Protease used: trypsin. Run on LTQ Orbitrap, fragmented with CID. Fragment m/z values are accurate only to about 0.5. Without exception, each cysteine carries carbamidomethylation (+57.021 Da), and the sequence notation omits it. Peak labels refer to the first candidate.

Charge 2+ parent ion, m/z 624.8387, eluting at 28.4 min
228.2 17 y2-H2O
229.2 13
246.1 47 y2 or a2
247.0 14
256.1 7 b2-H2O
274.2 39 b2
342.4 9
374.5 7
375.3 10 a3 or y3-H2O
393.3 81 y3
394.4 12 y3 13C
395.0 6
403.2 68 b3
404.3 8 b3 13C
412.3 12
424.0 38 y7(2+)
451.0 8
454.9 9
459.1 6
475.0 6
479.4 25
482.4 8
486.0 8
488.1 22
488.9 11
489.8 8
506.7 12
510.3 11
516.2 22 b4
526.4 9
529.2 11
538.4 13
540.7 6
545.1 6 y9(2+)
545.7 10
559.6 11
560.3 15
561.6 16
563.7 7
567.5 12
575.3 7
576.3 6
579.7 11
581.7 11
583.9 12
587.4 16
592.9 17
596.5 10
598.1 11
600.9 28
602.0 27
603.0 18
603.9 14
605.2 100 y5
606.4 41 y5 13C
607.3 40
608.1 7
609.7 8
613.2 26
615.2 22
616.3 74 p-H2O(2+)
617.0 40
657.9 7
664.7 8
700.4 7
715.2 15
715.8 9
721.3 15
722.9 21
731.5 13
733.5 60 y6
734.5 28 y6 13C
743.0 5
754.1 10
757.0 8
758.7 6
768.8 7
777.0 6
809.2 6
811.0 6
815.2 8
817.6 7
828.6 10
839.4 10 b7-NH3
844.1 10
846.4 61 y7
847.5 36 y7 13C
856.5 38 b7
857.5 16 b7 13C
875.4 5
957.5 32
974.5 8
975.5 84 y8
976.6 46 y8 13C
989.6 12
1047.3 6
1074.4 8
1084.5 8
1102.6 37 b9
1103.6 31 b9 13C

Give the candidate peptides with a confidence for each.
CIEIKPDFVK
Chance of being right: 99%
Other possibilities: -

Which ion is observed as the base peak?
Peak m/z 605.2 -> y5: the last 5 residues (PDFVK), charge 1+.

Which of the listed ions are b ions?
b2, b3, b4, b7 and b9.